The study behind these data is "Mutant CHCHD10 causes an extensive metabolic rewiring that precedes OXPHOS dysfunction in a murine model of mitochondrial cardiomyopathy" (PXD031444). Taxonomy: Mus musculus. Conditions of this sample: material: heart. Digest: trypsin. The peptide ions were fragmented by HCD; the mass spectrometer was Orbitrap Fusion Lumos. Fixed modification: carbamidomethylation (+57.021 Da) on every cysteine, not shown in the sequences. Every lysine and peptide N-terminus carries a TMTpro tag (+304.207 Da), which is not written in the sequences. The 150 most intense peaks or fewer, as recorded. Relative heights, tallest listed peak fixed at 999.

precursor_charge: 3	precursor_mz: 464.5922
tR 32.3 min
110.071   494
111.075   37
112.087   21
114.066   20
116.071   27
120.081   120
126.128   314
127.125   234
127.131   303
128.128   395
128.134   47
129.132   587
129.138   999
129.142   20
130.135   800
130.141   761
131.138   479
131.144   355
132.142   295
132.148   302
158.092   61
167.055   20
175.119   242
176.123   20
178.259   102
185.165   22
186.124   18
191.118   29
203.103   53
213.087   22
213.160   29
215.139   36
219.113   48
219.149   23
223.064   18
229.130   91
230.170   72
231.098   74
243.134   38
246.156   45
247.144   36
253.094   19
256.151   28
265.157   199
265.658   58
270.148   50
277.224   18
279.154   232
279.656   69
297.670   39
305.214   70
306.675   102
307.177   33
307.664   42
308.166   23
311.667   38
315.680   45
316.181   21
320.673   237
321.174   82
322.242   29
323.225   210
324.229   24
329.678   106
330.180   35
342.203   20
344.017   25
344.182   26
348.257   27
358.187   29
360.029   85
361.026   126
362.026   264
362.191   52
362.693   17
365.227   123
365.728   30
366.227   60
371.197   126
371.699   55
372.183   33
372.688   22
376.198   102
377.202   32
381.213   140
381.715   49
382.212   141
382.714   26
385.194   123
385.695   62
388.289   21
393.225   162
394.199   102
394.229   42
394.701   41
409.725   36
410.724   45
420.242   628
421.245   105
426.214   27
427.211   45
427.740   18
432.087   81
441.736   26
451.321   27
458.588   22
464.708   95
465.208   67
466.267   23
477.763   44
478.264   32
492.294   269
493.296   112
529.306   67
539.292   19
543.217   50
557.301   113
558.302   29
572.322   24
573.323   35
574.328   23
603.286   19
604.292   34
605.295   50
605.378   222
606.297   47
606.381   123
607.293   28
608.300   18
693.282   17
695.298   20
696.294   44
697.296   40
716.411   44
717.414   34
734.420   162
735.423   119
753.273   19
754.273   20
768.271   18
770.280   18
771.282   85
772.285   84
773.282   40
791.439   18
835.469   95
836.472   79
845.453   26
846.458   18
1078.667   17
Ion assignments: 175.119 y1 +R, 246.156 y2 +A, 393.225 y3 +F, 492.294 y4 +V, 605.378 y5 +I, 734.420 y6 +E, 835.469 y7 +T, 420.242 b1 +D, 557.301 b2 +H, 279.154 b2^2+, 329.678 b3^2+ +T, 394.199 b4^2+ +E, 158.092 y1-NH3, 229.130 y2-NH3, 376.198 y3-NH3, 716.411 y6-H2O, 409.725 y7-NH3^2+, 477.763 y8-H2O^2+, 539.292 b2-H2O, 270.148 b2-H2O^2+, 320.673 b3-H2O^2+, 385.194 b4-H2O^2+, 441.736 b5-H2O^2+, 529.306 a2, 458.588 precursor-H2O^3+, 185.165 int(IV-CO), 191.118 int(FA-CO), 203.103 int(TE-CO), 213.087 int(TE-H2O), 213.160 int(IV), 215.139 int(EI-CO), 219.113 int(FA), 219.149 int(VF-CO), 231.098 int(TE), 243.134 int(EI), 247.144 int(VF), 342.203 int(EIV), 344.182 int(TEI), 110.071 imm. H, 112.087 imm. R-NH3, 120.081 imm. F, 305.214 tag ion, 126.128 tag reporter, 127.125 tag reporter, 127.131 tag reporter, 128.128 tag reporter, 128.134 tag reporter, 129.132 tag reporter, 129.138 tag reporter, 129.142 tag reporter, 130.135 tag reporter, 130.141 tag reporter, 131.138 tag reporter, 131.144 tag reporter, 132.142 tag reporter, 132.148 tag reporter, 111.075 imm. H 13C, 176.123 y1 13C, 279.656 b2^2+ 13C, 321.174 b3-H2O^2+ 13C, 330.180 b3^2+ 13C, 377.202 y3-NH3 13C, 385.695 b4-H2O^2+ 13C, 394.229 y3 13C, 394.701 b4^2+ 13C, 421.245 b1 13C, 478.264 y8-H2O^2+ 13C, 493.296 y4 13C, 558.302 b2 13C, 606.381 y5 13C, 717.414 y6-H2O 13C, 735.423 y6 13C, 836.472 y7 13C
Match: DHTEIVFAR
Posterior probability: 0.99
Runners-up: -
Calculated monoisotopic mass: 1390.7530 Da; Precursor mass error: +1.3 ppm; Protein match: Sodium/potassium-transporting ATPase subunit alpha-2 (Atp1a2, Q6PIE5); Organism: Mus musculus; Residues the ladder does not order: none